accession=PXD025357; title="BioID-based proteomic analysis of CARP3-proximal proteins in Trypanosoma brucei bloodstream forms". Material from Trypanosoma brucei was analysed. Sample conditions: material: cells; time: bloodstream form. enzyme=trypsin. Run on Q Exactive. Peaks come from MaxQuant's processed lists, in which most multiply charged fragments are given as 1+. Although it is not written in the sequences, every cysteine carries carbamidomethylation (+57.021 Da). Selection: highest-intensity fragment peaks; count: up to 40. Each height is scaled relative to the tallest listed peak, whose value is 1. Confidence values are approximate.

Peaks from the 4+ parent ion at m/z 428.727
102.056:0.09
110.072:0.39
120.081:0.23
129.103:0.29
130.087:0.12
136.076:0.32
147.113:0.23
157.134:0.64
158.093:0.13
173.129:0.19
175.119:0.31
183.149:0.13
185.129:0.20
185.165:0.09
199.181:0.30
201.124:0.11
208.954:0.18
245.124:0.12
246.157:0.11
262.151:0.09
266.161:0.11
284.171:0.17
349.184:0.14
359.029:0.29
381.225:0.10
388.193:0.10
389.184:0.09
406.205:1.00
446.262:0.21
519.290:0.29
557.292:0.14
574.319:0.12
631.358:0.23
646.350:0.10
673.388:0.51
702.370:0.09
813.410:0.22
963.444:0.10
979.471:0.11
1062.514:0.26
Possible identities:
* VTNIHHYGGTILGSSR (prob. 0.99)
PTMs: none
Formula: C74H118N24O23
Calculated mass: 1710.8802 Da
Matched intensity: 42%
Backbone bonds with an ion: 8 of 15
Measured neutral mass: 1710.879 Da
Fragment assignments:
102.056:0.09 (?)
110.072:0.39 (imm(H))
120.081:0.23 (?)
129.103:0.29 (?)
130.087:0.12 (?)
136.076:0.32 (imm(Y))
147.113:0.23 (?)
157.134:0.64 (?)
158.093:0.13 (y1-NH3)
173.129:0.19 (a2)
175.119:0.31 (y1)
183.149:0.13 (?)
185.129:0.20 (?)
185.165:0.09 (?)
199.181:0.30 (?)
201.124:0.11 (b2)
208.954:0.18 (?)
245.124:0.12 (y2-NH3)
246.157:0.11 (?)
262.151:0.09 (y2)
266.161:0.11 (?)
284.171:0.17 (?)
349.184:0.14 (y3)
359.029:0.29 (?)
381.225:0.10 (?)
388.193:0.10 (y4-H2O)
389.184:0.09 (?)
406.205:1.00 (y4)
446.262:0.21 (?)
519.290:0.29 (y5)
557.292:0.14 (?)
574.319:0.12 (?)
631.358:0.23 (?)
646.350:0.10 (?)
673.388:0.51 (?)
702.370:0.09 (b6)
813.410:0.22 (?)
963.444:0.10 (?)
979.471:0.11 (b9)
1062.514:0.26 (b10-H2O)